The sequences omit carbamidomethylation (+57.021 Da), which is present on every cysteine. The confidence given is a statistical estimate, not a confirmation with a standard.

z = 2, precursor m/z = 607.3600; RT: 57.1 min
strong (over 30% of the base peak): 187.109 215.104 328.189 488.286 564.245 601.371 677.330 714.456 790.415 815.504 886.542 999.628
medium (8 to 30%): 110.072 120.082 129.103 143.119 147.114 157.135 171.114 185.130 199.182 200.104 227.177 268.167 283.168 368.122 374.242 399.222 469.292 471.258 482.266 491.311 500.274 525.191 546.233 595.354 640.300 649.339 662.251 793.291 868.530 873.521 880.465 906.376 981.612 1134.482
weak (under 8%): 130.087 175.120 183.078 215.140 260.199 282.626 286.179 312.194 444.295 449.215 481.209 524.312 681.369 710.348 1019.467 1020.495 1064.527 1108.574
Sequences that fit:
- DVLATLLNNLK (90%)
Calculated mass: 1212.7078 Da; Source protein: Splicing factor 3B subunit 1 (SF3B1, O75533); Protein's organism: Homo sapiens; Observed mass: 1212.705 Da; Order not fixed by the main ion series: D1-V2
Fragment assignments:
129.103  y1-H2O
130.087  y1-NH3
147.114  y1
157.135  internal LA-CO
185.130  internal LA
187.109  a2
199.182  internal LL-CO
215.104  b2
215.140  internal TL
227.177  internal LL
260.199  y2
268.167  internal LAT-H2O
286.179  internal LAT
328.189  b3
374.242  y3
399.222  b4
471.258  y4-NH3
482.266  b5-H2O
488.286  y4
491.311  y9-H2O²⁺
500.274  b5
595.354  b6-H2O
601.371  y5
714.456  y6
815.504  y7
868.530  y8-H2O
886.542  y8
981.612  y9-H2O
999.628  y9

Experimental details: The sample is from Homo sapiens. The technique used to fragment the peptides was HCD.